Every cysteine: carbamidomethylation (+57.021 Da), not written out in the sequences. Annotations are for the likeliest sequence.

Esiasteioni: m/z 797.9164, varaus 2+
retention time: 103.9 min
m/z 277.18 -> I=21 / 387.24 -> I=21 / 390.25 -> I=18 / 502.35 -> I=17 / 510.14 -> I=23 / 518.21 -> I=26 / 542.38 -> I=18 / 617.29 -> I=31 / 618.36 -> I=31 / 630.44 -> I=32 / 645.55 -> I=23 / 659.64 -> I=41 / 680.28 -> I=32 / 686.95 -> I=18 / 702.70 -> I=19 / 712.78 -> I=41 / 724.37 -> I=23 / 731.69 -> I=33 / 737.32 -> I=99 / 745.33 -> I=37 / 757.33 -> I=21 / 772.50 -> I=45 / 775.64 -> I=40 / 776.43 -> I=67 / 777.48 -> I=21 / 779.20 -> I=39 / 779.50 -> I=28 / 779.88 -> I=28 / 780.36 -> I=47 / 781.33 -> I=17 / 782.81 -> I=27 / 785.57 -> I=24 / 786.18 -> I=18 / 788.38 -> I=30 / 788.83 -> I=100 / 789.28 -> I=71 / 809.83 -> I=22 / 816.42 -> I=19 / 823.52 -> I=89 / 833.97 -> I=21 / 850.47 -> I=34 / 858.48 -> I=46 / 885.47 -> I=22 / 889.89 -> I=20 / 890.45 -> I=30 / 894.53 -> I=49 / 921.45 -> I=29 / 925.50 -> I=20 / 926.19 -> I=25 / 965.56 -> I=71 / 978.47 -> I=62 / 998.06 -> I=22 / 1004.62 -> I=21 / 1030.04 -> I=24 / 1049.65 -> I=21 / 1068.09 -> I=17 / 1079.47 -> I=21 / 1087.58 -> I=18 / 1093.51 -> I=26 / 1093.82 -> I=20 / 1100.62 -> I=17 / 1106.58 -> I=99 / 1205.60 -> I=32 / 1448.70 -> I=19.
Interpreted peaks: {"788.83": "parent-H2O^2+", "737.32": "y(6)", "1106.58": "y(11)", "978.47": "y(9)", "858.48": "b(9)", "745.33": "b(8)", "850.47": "y(7)", "1205.60": "y(12)", "680.28": "y(5)", "617.29": "b(6)", "921.45": "y(8)", "277.18": "b(2)", "1448.70": "b(14)", "390.25": "b(3)", "502.35": "y(4)-H2O"}
Candidate sequences:
1. YLLVGAGAIGCEMLK, probability 0.99
Modified residues: only the fixed ones; Chemical formula: C71H119N17O20S2; Theoretical neutral mass: 1593.8259 Da; Error: -4.8 ppm; Intensity explained: 31%; Bond coverage: 9 of 14; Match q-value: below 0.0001; Measured neutral mass: 1593.818 Da; Residues whose order the peaks leave open: Y1-L2, G5-A6, C11-L14

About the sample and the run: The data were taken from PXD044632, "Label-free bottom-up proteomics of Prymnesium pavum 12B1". Species of origin: Prymnesium parvum. Conditions of this sample: strain: 12B1; material: lyophilized cell pellet; extract: tryptic peptides (urea/SDS lysate). The digesting enzyme was trypsin. The peptide ions were fragmented by CID; the mass spectrometer was Orbitrap Fusion. Fragment tolerance: 0.5 m/z.